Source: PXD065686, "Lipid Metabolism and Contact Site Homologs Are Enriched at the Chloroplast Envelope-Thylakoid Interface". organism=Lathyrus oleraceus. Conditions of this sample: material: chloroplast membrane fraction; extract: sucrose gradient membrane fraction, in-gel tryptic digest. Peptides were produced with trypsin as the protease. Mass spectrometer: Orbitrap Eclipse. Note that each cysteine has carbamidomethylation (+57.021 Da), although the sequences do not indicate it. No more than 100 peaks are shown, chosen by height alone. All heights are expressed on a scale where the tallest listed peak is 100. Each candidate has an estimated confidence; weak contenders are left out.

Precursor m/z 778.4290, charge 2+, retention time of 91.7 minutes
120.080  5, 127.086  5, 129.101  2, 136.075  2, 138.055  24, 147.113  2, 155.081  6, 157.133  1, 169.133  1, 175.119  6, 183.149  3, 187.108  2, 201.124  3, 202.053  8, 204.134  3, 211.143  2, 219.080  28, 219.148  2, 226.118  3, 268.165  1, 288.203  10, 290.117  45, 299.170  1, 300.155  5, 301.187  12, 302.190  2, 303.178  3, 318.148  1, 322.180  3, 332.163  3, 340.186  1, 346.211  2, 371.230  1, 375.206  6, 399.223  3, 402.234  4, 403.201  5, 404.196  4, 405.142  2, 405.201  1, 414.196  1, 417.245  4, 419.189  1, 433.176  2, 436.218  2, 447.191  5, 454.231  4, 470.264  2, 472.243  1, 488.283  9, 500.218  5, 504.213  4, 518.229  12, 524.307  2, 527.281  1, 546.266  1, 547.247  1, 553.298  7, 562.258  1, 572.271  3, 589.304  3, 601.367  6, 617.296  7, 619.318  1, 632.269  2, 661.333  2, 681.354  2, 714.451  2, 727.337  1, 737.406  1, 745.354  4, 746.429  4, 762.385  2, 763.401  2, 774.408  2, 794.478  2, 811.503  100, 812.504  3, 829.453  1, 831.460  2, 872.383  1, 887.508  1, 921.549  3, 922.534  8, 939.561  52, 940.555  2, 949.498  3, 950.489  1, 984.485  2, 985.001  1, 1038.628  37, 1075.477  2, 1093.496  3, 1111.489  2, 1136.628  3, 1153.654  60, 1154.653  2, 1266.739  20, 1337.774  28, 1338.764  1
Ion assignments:
811.503	y7+
1153.654	y10+
939.561	y8+
290.117	b3+
1038.628	y9+
219.080	b2+
1337.774	y12+
1266.739	y11+
518.229	b5+
288.203	y2+
488.283	y4+
922.534	y8-NH3+
617.296	b6+
553.298	b6-CH4SO+
375.206	a4+
155.081	b2-CH4SO+
175.119	y1+
601.367	y5+
403.201	b4+
500.218	b5-H2O+
300.155	int(ALD)
447.191	int(M[Oxidation]ALD)
746.429	p-CH4SO++
417.245	y3+
454.231	b5-CH4SO+
745.354	b7+
589.304	a6+
921.549	y8-H2O+
226.118	b3-CH4SO+
812.504	y7+ isotope
332.163	int(M[Oxidation]AL)
399.223	int(ALDV)
183.149	int(PL-CO)
1136.628	y10-NH3+
681.354	b7-CH4SO+
714.451	y6+
1154.653	y10+ isotope
794.478	y7-NH3+
211.143	int(PL)
524.307	int(PLLAE)
727.337	b7-H2O+
First choice: AM[Oxidation]ALDVQPLLAEIR, near certain
Formula: C68H118N18O21S
Intensity explained: 77%
Backbone bonds with an ion: 12 of 13
Protein's organism: Pisum sativum
Precursor neutral mass: 1554.843 Da